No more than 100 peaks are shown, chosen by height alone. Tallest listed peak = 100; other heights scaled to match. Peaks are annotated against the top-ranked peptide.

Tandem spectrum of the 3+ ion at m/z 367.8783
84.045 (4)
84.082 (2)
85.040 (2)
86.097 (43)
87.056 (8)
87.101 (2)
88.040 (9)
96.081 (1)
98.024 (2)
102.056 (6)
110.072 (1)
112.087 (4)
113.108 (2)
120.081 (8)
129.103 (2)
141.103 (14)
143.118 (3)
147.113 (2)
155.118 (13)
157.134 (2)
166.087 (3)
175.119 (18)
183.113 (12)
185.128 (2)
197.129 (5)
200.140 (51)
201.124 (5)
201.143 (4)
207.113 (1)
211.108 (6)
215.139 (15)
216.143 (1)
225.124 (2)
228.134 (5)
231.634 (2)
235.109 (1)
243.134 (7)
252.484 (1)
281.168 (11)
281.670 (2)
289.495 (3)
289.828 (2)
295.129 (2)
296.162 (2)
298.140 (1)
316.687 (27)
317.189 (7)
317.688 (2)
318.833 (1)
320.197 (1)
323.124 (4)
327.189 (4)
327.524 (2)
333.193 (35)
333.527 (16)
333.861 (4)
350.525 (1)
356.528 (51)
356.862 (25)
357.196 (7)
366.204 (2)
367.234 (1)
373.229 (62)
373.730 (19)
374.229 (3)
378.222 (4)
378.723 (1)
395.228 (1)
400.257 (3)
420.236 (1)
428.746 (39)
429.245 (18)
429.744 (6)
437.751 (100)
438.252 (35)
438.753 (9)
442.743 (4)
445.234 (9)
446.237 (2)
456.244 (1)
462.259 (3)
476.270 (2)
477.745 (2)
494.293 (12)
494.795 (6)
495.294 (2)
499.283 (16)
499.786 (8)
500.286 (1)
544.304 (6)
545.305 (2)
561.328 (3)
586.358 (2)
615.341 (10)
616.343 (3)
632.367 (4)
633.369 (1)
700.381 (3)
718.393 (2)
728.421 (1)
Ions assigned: y1 (175.119), y3 (462.259), y3²⁺ (231.634), y4 (561.328), y4²⁺ (281.168), y5 (632.367), y5²⁺ (316.687), y6²⁺ (373.229), y7²⁺ (437.751), y8²⁺ (494.293), b2 (228.134), y3-NH3 (445.234), y4-NH3 (544.304), y5-NH3 (615.341), y6-NH3 (728.421), y7-H2O²⁺ (428.746), b2-NH3 (211.108), a1 (87.056), a2 (200.140), internal LA-CO (157.134), internal LA (185.128), internal IE-CO (215.139), internal IE-H2O (225.124), internal IE (243.134), Imm-E-H2O (84.045), Imm-L/I (86.097), Imm-E (102.056), Imm-R-NH3 (112.087), Imm-L/I 13C (87.101), a2 13C (201.143), internal IE-CO 13C (216.143), y4²⁺ 13C (281.670), y5²⁺ 13C (317.189), y5²⁺ 13C2 (317.688), y6²⁺ 13C (373.730), y6²⁺ 13C2 (374.229), y7-H2O²⁺ 13C (429.245), y7-H2O²⁺ 13C2 (429.744), y7²⁺ 13C (438.252), y7²⁺ 13C2 (438.753), y3-NH3 13C (446.237), y8²⁺ 13C (494.795), y8²⁺ 13C2 (495.294), y4-NH3 13C (545.305), y5-NH3 13C (616.343), y5 13C (633.369)
Rank 1: NIELAVMRR 99%
Calculated monoisotopic mass: 1100.6124 Da | Precursor mass error: +0.6 ppm | Share of listed intensity explained: 66% | Bond coverage: 7 of 8 | Protein's organism: Mus musculus | Neutral mass: 1100.613 Da | Order taken from the database: M7-R8

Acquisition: organism=Mus musculus. The study asks how the mRNA-binding protein CLUH organises mitochondrial metabolism in liver cells in response to nutrients. Label-free proteomics compared primary hepatocytes from liver-specific Cluh knockout mice and wild-type littermates, under basal glucose-rich medium and after 2 h of HBSS starvation. Recorded for this sample: material: primary hepatocytes; genotype: liver-specific Cluh knockout. Protease for the digest: trypsin. Setup: Q Exactive, HCD.